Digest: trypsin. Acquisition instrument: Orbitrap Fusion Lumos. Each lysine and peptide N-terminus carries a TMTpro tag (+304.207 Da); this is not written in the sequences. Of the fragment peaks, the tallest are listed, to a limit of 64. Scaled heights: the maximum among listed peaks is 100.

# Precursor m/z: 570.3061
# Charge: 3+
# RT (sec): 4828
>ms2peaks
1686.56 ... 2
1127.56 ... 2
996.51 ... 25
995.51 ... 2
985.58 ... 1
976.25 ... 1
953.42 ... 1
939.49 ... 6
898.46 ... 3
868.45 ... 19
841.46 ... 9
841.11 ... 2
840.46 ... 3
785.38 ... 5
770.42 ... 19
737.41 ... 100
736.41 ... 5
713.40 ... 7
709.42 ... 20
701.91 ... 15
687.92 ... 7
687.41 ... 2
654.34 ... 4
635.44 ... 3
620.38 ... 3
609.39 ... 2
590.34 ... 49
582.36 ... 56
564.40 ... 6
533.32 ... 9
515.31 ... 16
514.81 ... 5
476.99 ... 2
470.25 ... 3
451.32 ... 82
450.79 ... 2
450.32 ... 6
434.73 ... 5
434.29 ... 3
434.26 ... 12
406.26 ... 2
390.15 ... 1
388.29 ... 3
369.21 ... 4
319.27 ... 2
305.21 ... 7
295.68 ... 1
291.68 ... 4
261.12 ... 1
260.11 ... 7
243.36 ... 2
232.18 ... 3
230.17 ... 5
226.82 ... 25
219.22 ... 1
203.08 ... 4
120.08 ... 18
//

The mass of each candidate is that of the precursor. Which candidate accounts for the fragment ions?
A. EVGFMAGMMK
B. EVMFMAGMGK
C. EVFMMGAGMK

Select A (EVGFMAGMMK). The counts of b and y ions that match are 14 for A, 4 for B and 7 for C.

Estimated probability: 99%
Matched peaks: y1 at 451.32, y2 at 582.36, y2^2+ at 291.68, y3 at 713.40, y4 at 770.42, y5 at 841.46, b1 at 434.26, b2 at 533.32, b3 at 590.34, b4 at 737.41, b5 at 868.45, b6 at 939.49, b7 at 996.51, b8 at 1127.56, y1-NH3 at 434.29, b2-H2O at 515.31, a1 at 406.26, a4 at 709.42, a5 at 840.46, internal MA at 203.08, internal MAG at 260.11, F immonium at 120.08, cleaved tag at 305.21